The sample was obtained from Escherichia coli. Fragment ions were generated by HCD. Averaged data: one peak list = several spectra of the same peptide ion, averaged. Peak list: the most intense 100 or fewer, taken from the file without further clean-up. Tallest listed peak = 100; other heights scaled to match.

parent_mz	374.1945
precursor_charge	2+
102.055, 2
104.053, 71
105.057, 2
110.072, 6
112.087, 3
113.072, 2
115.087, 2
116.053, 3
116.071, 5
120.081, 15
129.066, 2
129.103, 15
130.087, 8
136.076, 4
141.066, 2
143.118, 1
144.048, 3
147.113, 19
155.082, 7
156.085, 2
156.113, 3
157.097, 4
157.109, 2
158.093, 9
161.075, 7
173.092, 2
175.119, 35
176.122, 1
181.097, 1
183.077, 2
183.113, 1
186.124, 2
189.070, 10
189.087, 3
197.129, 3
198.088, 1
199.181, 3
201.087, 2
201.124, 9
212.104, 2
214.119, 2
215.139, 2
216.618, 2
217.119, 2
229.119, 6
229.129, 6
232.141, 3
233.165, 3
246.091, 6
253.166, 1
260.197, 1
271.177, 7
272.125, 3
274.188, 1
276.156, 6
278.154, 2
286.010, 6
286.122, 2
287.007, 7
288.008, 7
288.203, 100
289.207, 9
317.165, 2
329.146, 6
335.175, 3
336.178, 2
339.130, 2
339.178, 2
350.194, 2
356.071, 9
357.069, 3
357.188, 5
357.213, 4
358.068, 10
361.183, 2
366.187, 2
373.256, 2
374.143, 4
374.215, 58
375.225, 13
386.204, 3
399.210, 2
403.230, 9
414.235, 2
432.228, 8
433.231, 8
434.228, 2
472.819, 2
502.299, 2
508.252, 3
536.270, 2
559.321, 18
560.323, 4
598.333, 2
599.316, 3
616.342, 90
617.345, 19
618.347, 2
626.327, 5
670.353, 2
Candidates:
1) MGGVDLR, probability 0.99
Modified residues: none
Molecular formula: C30H54N10O10S
Calculated mass: 746.3745 Da
Matched intensity: 59%
Source protein: AsmA family protein YhjG (yhjG, P37645)
Protein's organism: Escherichia coli
Order not fixed by the main ion series: none
Labelled peaks: imm M at 104.05, imm M 13C at 105.06, imm R-NH3 at 112.09, GV-CO internal at 129.10, GV internal at 157.10, y1-H2O at 157.11, y1-NH3 at 158.09, a2 at 161.08, y1 at 175.12, y1 13C at 176.12, b2 at 189.07, DL-CO internal at 201.12, GGV internal at 214.12, DL internal at 229.12, b3 at 246.09, y2-NH3 at 271.18, GVD internal at 272.13, y2 at 288.20, y2 13C at 289.21, GGVD internal at 329.15, y3-NH3 at 386.20, y3 at 403.23, y4 at 502.30, y5 at 559.32, y5 13C at 560.32, y6-H2O at 598.33, y6-NH3 at 599.32, y6 at 616.34, y6 13C at 617.35, y6 13C2 at 618.35